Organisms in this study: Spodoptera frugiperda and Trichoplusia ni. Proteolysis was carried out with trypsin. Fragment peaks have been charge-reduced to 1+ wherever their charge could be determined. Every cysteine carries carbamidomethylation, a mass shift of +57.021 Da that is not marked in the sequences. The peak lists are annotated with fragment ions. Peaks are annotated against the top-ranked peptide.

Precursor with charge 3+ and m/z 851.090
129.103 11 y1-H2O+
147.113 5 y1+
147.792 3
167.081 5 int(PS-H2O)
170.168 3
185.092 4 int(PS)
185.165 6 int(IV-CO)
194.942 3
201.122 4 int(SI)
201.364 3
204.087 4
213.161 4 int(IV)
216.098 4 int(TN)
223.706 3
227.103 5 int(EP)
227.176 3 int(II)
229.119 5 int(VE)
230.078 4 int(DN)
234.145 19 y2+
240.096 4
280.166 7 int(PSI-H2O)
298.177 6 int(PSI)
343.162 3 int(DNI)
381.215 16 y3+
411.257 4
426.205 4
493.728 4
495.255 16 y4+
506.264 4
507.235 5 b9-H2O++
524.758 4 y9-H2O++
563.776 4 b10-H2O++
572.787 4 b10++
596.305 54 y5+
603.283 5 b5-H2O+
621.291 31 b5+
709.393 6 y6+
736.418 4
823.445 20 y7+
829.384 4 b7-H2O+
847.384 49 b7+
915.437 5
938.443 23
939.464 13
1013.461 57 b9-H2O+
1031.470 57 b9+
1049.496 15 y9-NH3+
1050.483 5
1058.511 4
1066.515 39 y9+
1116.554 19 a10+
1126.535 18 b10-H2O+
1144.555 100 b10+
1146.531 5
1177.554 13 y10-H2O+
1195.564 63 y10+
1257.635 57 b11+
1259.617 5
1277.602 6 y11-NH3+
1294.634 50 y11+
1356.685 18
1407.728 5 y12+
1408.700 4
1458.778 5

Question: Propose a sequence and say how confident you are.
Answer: KEFSEPEPSIIVEQDNITNFSK
Chance of being right: 99%

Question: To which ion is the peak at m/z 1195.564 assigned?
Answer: Ion: y10+. m/z: 1195.564. Corresponds to the last 10 residues (EQDNITNFSK), charge 1+.

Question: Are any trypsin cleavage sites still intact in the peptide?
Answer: 1, namely after K1.

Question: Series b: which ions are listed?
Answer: b5, b7, b9, b10 and b11.

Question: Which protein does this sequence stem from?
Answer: Uncharacterized protein LOC113501503 (LOC113501503, A0A7E5WCM8, Trichoplusia ni), residues 89 to 110.